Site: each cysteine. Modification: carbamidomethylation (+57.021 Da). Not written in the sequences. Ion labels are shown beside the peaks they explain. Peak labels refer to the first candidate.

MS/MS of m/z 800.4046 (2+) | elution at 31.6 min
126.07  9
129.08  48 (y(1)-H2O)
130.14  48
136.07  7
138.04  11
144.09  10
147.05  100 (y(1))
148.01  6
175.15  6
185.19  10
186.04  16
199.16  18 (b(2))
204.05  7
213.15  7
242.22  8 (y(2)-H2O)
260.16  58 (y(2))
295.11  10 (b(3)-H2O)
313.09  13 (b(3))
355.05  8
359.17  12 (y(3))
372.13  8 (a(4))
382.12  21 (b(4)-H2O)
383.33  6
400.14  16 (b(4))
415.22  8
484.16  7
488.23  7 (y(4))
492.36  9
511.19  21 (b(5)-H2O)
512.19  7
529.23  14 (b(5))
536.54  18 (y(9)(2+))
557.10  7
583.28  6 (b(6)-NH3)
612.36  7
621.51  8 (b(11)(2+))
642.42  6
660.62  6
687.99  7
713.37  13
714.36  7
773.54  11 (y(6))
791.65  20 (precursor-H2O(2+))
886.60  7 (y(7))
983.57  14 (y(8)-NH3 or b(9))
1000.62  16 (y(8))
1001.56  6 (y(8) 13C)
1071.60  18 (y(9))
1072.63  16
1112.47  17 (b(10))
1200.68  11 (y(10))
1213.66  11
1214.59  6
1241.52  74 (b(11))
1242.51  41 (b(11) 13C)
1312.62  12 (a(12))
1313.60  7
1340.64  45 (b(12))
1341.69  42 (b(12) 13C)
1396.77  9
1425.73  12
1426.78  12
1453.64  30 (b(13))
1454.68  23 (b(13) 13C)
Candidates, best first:
- [-17.0265]-QSNSEANLREEVLK [very high, 99%]
Mods: cyclisation to pyroglutamate on the N-terminus; Molecular formula: C66H110N20O26; Matched intensity: 72%; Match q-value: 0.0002; Neutral mass: 1598.795 Da

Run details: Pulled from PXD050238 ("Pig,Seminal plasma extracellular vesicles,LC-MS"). Taxon: Sus scrofa domesticus. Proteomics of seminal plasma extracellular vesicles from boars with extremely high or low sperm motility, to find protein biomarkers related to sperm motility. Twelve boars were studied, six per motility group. Experimental condition: strain: Yorkshire; material: seminal plasma extracellular vesicles; extract: ultracentrifugation-isolated vesicles, urea lysis, FASP trypsin digest. enzyme=trypsin. These are HCD spectra acquired on Orbitrap Fusion. Fragment m/z values are accurate only to about 0.5.